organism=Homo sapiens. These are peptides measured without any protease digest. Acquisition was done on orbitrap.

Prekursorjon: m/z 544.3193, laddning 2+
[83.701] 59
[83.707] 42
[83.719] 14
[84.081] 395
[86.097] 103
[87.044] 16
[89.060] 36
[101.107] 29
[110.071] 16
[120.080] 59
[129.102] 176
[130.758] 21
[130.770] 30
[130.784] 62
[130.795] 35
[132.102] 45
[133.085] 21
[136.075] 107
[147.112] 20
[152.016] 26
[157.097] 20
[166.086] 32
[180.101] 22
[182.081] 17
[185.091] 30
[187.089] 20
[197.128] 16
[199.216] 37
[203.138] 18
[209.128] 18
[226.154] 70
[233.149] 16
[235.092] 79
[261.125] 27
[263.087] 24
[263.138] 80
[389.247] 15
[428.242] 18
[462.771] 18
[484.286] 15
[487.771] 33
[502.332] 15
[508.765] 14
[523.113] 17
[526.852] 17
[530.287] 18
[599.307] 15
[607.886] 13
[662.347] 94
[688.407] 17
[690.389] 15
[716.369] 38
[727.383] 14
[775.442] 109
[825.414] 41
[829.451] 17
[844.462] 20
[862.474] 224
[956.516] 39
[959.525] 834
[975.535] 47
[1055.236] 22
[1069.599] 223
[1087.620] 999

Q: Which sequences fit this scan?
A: KPSSWLRTL (confidence 99%)

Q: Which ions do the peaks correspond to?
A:
* 84.08 = immonium K-17
* 86.10 = immonium L/I
* 101.11 = a1
* 132.10 = y1
* 209.13 = b2-17
* 226.15 = b2
* 233.15 = y2
* 389.25 = y3
* 428.24 = b7^2
* 502.33 = y4
* 688.41 = y5
* 727.38 = internal PSSWLR
* 775.44 = y6
* 844.46 = y7-18
* 862.47 = y7
* 956.52 = b8
* 959.53 = y8
* 1087.62 = prec

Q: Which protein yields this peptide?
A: Ski oncogene (SKI, P12755), residues 351 to 359.